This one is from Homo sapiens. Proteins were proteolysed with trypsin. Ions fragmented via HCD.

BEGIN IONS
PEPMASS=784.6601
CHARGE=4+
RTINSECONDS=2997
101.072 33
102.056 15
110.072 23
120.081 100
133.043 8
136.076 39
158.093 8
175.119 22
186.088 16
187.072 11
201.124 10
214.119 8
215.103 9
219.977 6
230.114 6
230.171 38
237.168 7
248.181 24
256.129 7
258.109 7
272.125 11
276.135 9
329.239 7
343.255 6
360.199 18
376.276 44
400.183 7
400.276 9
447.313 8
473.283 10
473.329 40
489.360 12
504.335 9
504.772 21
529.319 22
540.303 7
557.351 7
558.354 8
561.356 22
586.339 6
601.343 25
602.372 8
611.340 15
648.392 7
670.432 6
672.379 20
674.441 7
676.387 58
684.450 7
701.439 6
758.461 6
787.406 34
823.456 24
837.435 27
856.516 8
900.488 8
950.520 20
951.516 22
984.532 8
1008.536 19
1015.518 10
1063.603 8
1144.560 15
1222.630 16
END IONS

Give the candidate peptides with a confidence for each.
(tmt)-VAEFFQGVDVIVNASSVEDIDAGAIGQR
How sure: confident

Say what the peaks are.
* 101.072 = Q immonium
* 102.056 = E immonium
* 120.081 = F immonium
* 158.093 = y1-NH3
* 175.119 = y1
* 186.088 = QG internal
* 187.072 = DA internal
* 214.119 = VN internal
* 215.103 = VD internal
* 230.171 = intact tag
* 272.125 = GVD internal
* 276.135 = FQ internal
* 329.239 = b1
* 360.199 = y3
* 400.183 = QGVD internal
* 400.276 = b2
* 473.283 = y4
* 529.319 = b3
* 601.343 = y6
* 648.392 = a4
* 672.379 = y7
* 676.387 = b4
* 787.406 = y8
* 823.456 = b5
* 900.488 = y9
* 951.516 = b6
* 1008.536 = b7
* 1015.518 = y10
* 1144.560 = y11
* 1222.630 = b9

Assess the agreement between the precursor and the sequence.
The error is +0.8 ppm relative to the theoretical m/z of 784.6595.

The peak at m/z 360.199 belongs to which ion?
m/z 360.199 represents y3, namely the last 3 residues (GQR), charge 1+.

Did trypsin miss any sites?
No.